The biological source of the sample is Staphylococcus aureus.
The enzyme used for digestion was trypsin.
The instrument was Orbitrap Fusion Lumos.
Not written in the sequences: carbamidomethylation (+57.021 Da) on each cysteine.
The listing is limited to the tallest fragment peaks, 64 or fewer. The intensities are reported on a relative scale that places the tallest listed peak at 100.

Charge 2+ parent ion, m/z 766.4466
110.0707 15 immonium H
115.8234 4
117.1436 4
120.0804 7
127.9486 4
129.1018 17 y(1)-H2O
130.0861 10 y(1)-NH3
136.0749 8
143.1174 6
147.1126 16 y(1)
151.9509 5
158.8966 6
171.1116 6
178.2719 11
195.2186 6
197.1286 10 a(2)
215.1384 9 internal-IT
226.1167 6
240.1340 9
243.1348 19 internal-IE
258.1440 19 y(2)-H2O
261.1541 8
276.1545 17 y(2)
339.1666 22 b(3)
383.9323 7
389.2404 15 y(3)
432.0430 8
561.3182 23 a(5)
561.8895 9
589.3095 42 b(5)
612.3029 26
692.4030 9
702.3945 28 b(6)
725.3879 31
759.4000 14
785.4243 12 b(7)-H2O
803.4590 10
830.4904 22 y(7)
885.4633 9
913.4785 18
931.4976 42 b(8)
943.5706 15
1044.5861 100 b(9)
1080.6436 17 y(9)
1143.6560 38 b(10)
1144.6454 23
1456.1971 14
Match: (pyro)-QINIHITQIVIEK [99%]
Formula: C70H118N18O20
Explained intensity: 63%
Cleavages seen: 9 of 12
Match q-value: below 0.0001
Neutral mass: 1530.879 Da